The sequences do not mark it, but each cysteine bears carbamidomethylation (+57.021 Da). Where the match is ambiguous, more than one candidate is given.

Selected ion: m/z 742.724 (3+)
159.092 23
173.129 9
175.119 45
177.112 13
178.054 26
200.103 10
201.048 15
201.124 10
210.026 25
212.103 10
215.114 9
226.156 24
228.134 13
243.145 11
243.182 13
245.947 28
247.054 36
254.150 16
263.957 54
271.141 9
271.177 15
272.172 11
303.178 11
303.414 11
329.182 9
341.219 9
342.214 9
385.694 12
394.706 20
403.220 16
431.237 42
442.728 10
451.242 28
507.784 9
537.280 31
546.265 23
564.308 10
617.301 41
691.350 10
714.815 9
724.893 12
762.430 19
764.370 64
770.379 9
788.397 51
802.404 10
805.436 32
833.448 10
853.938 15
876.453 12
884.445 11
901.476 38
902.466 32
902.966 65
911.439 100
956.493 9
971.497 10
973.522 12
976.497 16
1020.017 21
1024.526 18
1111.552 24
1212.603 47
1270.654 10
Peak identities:
y1 +R	175.119
y2 +Q	303.178
y3 +Q	431.237
y4 +D	546.265
y5 +A	617.301
y6 +F	764.370
y7 +F	911.439
y8 +I	1024.526
y9 +S	1111.552
y10 +T	1212.603
b2 +(carb)-KV	271.177
b3 +A	342.214
b8	788.397
b9 +L	901.476
b9^2+	451.242
b10^2+ +L	507.784
b15^2+	805.436
b2-NH3	254.150
b8-H2O	770.379
b8-H2O^2+	385.694
b9-NH3	884.445
b9-NH3^2+	442.728
a2	243.182
int SI-CO	173.129
int SI	201.124
int NL	228.134
int NLL	341.219
Candidate: (carb)-KVASGTSNLLTSIFFADQQR
Confidence in the match: possible, 50%
Alternative assignments: K(carb)VASGTSNLLTSIFFADQQR, possible, 40%
The doubt is over which residue is modified.
From protein: Photosynthesis system II assembly factor Ycf48/Hcf136-like domain-containing protein (NITINOP_2536, A0A0S4KYR5)
Position in protein: 86-105
Neutral mass: 2225.150 Da

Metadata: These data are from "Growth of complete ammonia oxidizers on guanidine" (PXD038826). Derived from Candidatus Nitrospira inopinata. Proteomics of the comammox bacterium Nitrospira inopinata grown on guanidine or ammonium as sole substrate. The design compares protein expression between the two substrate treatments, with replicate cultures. The protease here was trypsin. Run on Q Exactive HF, fragmented with HCD.